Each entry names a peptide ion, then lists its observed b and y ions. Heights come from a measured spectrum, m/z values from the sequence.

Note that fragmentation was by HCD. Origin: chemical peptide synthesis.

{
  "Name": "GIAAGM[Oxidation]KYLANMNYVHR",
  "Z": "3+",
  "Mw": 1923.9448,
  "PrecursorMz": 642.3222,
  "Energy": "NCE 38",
  "Mz": [171.113, 175.119, 242.150, 312.178, 411.246, 574.310, 688.353, 819.393, 933.436, 934.469, 1004.473, 1117.557, 1280.620],
  "y": [92, 100, 49, 36, 48, 66, 79, 39, 63, 17, 86, 60, 41],
  "ion": ["b2", "y1", "b3", "y2", "y3", "y4", "y5", "y6", "y7", "y16^2+", "y8", "y9", "y10"]
}

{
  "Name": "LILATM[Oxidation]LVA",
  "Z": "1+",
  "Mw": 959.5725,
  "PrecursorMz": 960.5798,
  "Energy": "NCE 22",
  "Mz": [340.259, 411.297, 449.243, 512.344, 550.291, 621.328, 659.380, 734.412, 772.464, 871.532],
  "y": [2, 2, 6, 5, 10, 6, 30, 12, 63, 100],
  "ion": ["b3", "b4", "y4", "b5", "y5", "y6", "b6", "y7", "b7", "b8"]
}

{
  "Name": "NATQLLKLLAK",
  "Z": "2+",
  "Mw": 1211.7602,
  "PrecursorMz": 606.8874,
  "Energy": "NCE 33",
  "Mz": [147.113, 186.087, 218.150, 287.135, 331.234, 385.232, 399.794, 415.194, 441.774, 444.318, 463.823, 514.347, 528.278, 549.866, 572.413, 641.362, 685.497, 769.457, 798.581, 882.541, 926.640, 995.625, 1027.687, 1066.662, 1098.724],
  "y": [53, 82, 64, 27, 28, 3, 4, 14, 2, 35, 14, 100, 25, 41, 40, 14, 61, 4, 64, 23, 47, 10, 50, 5, 2],
  "ion": ["y1", "b2", "y2", "b3", "y3", "b7^2+", "y7^2+", "b4", "b8^2+", "y4", "y8^2+", "y9^2+", "b5", "y10^2+", "y5", "b6", "y6", "b7", "y7", "b8", "y8", "b9", "y9", "b10", "y10"]
}

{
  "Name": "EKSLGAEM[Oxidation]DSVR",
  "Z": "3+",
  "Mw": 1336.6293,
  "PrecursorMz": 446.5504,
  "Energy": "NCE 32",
  "Mz": [173.092, 175.119, 258.145, 274.187, 312.145, 345.177, 361.219, 376.666, 476.246, 515.282, 586.320, 623.282, 715.362, 752.324, 880.383],
  "y": [4, 32, 18, 19, 7, 5, 58, 2, 100, 2, 7, 35, 5, 7, 4],
  "ion": ["b3^2+", "y1", "b2", "y2", "y5^2+", "b3", "y3", "y6^2+", "y4", "b5", "b6", "y5", "b7", "y6", "y8"]
}

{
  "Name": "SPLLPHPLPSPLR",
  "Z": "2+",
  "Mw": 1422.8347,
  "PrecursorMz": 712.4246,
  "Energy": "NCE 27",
  "Mz": [175.119, 185.092, 298.176, 411.260, 458.772, 507.298, 563.840, 569.341, 620.382, 645.372, 668.909, 779.477, 855.509, 916.536, 1013.589, 1126.673, 1239.757, 1249.730],
  "y": [5, 3, 41, 28, 8, 35, 13, 9, 7, 10, 4, 47, 4, 6, 100, 6, 2, 3],
  "ion": ["y1", "b2", "b3", "b4", "y8^2+", "y9^2+", "y10^2+", "y5", "y11^2+", "b6", "y12^2+", "y7", "b8", "y8", "y9", "y10", "y11", "b12"]
}